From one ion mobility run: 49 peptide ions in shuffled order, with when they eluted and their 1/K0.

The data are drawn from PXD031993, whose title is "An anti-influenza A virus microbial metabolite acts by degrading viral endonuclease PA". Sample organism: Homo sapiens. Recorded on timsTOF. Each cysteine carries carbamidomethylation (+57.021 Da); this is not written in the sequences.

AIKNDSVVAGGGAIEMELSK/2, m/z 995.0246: 44.5 min, 1/K0 1.202
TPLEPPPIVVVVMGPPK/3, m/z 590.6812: 83.2 min, 1/K0 0.915
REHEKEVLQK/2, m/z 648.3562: 6.4 min, 1/K0 0.936
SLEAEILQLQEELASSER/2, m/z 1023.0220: 85.5 min, 1/K0 1.179
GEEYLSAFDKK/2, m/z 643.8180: 30.9 min, 1/K0 0.980
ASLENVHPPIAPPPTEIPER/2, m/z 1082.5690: 49.1 min, 1/K0 1.293
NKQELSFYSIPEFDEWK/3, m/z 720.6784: 71.8 min, 1/K0 0.881
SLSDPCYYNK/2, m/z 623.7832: 20.2 min, 1/K0 0.937
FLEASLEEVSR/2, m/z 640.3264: 45.7 min, 1/K0 0.947
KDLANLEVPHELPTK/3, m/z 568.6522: 36.7 min, 1/K0 0.900
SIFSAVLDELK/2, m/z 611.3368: 83.7 min, 1/K0 0.937
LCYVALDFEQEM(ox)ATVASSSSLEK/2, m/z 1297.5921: 72.0 min, 1/K0 1.338
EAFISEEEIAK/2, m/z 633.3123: 38.1 min, 1/K0 0.955
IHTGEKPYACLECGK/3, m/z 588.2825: 14.6 min, 1/K0 0.836
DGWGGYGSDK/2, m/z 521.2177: 20.8 min, 1/K0 0.837
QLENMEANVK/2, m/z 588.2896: 19.0 min, 1/K0 0.930
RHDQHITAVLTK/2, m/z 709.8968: 10.0 min, 1/K0 1.016
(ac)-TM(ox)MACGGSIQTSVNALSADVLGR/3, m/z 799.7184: 69.0 min, 1/K0 0.944
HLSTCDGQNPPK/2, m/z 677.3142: 7.1 min, 1/K0 0.986
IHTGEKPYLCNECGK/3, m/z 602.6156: 9.7 min, 1/K0 0.852
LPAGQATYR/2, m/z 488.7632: 12.2 min, 1/K0 0.841
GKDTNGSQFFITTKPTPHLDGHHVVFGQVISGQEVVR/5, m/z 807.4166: 54.0 min, 1/K0 1.077
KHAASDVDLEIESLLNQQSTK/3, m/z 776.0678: 57.6 min, 1/K0 0.937
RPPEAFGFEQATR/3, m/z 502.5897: 30.9 min, 1/K0 0.783
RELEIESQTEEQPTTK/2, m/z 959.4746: 17.6 min, 1/K0 1.136
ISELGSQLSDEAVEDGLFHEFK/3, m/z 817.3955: 72.0 min, 1/K0 1.039
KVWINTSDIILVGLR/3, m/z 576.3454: 73.1 min, 1/K0 0.867
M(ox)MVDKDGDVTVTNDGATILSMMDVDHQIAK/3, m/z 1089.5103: 68.1 min, 1/K0 1.259
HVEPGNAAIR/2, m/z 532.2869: 8.3 min, 1/K0 0.889
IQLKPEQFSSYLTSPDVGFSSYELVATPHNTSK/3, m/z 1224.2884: 72.8 min, 1/K0 1.159
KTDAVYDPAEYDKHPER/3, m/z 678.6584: 14.4 min, 1/K0 0.931
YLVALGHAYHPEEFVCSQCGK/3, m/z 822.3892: 45.8 min, 1/K0 1.013
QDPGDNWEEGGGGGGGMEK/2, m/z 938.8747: 22.1 min, 1/K0 1.081
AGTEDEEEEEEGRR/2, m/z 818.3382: 7.1 min, 1/K0 1.071
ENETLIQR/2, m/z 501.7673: 15.9 min, 1/K0 0.863
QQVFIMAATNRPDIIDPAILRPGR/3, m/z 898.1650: 67.3 min, 1/K0 1.078
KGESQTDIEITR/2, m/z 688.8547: 14.4 min, 1/K0 0.972
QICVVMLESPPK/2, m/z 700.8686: 52.2 min, 1/K0 0.993
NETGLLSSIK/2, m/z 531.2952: 38.4 min, 1/K0 0.877
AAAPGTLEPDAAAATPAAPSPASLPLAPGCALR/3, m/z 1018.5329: 69.1 min, 1/K0 1.123
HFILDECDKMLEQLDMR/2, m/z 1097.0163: 64.0 min, 1/K0 1.241
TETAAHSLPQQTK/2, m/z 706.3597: 7.8 min, 1/K0 1.009
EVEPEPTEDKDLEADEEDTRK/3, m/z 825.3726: 19.0 min, 1/K0 0.997
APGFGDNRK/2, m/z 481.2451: 7.4 min, 1/K0 0.827
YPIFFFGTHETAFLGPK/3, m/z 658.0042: 77.2 min, 1/K0 0.921
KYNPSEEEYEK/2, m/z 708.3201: 8.1 min, 1/K0 0.975
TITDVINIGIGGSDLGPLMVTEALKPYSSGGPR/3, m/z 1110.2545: 87.1 min, 1/K0 1.082
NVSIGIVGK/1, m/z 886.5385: 32.1 min, 1/K0 1.089
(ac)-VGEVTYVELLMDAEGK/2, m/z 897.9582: 87.1 min, 1/K0 1.193